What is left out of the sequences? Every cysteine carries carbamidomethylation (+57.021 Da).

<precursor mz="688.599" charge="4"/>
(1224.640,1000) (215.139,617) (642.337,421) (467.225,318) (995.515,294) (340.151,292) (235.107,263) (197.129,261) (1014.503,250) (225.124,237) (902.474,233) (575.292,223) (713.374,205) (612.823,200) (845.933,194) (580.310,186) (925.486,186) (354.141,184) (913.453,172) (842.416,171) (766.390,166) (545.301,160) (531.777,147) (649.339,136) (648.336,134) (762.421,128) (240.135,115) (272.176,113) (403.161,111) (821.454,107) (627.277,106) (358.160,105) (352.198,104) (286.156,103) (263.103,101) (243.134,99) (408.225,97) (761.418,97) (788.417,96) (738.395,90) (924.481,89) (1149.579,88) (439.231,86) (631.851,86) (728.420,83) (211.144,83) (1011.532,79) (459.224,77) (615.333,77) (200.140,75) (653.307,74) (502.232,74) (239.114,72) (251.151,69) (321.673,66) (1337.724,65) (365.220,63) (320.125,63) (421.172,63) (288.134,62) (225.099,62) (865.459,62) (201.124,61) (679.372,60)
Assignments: 201.124 internal TV, 211.144 internal IP, 215.139 a2, 225.124 b2-18, 235.107 internal DF-28, 239.114 internal TH, 243.134 b2, 251.151 internal HI, 263.103 internal DF, 286.156 internal VW, 320.125 internal DFG, 321.673 y6^2+, 340.151 b3-18, 352.198 internal THI, 354.141 internal N(deam)TH, 358.160 b3, 408.225 y4, 421.172 internal DFGT, 467.225 internal IN(deam)TH, 612.823 y12^2+, 642.337 y6, 713.374 y7, 788.417 y15^2+, 842.416 y8, 845.933 y16^2+, 902.474 y17^2+, 913.453 y9, 995.515 y18^2+, 1014.503 y10, 1224.640 y12, 1337.724 y13
Proposed sequence: ELDFGTVWIN(deam)THIPLTAEAPHGGFK 98%
PTMs: deamidation on N10
Theoretical neutral mass: 2750.3704 Da
Intensity explained: 63%
Bond coverage: 14 of 24
Protein's organism: Photorhabdus laumondii
Observed mass: 2750.367 Da
Order not shown by the fragments: E1-L2, F4-V7, T11-H12, P14-L15, P20-H21, G22-K25

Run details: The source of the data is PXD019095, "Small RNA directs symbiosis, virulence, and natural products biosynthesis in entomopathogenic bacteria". Organism of origin: Photorhabdus laumondii. The peptides come from proteins digested with trypsin. Spectrometer: Q Exactive.